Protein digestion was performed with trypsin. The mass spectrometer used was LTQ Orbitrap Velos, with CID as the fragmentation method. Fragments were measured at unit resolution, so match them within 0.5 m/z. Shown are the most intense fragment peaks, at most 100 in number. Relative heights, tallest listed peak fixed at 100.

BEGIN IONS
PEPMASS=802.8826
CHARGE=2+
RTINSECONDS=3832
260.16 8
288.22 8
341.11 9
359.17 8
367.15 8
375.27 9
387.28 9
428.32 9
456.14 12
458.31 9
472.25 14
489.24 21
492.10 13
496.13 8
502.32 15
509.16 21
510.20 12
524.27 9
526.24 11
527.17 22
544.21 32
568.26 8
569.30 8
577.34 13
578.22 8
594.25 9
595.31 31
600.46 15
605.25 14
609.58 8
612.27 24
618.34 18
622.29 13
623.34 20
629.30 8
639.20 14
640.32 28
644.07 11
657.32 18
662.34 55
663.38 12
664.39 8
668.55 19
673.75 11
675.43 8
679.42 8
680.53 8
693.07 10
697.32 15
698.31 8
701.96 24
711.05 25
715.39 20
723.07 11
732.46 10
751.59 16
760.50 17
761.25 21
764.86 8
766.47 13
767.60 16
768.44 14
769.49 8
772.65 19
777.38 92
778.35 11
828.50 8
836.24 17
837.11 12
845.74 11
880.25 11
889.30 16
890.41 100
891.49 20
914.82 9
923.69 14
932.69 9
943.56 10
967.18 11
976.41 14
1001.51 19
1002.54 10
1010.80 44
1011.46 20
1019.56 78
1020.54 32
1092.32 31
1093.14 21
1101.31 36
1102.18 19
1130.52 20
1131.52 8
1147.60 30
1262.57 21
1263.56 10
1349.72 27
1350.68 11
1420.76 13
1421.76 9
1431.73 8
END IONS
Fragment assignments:
288.22,y2
387.28,y3
502.32,y4
662.34,y5
777.38,y6
890.41,y7
1019.56,y8
1147.60,y9
1262.57,y10
1349.72,y11
675.43,y11++
1420.76,y12
711.05,y12++
458.31,b5
715.39,b7
828.50,b8
943.56,b9
1001.51,y8-H2O
1130.52,y9-NH3
568.26,b6-H2O
569.30,b6-NH3
697.32,b7-H2O
663.38,y5 iso1
778.35,y6 iso1
891.49,y7 iso1
1020.54,y8 iso1
1131.52,y9-NH3 iso1
1263.56,y10 iso1
1350.68,y11 iso1
1421.76,y12 iso1
Best match: LAASDQELDC[Carbamidomethyl]DVLR
Estimated confidence: 0.99
Runners-up: none found
Modified residues: carbamidomethylation on C10
Formula: C65H109N19O26S
Calculated monoisotopic mass: 1603.7512 Da
Precursor mass error: -0.3 ppm
Cleavages seen: 11 of 13
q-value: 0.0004
Observed mass: 1603.751 Da
Cleavage: one end was not made by the enzyme
Residues the ladder does not order: L1-A2, L13-R14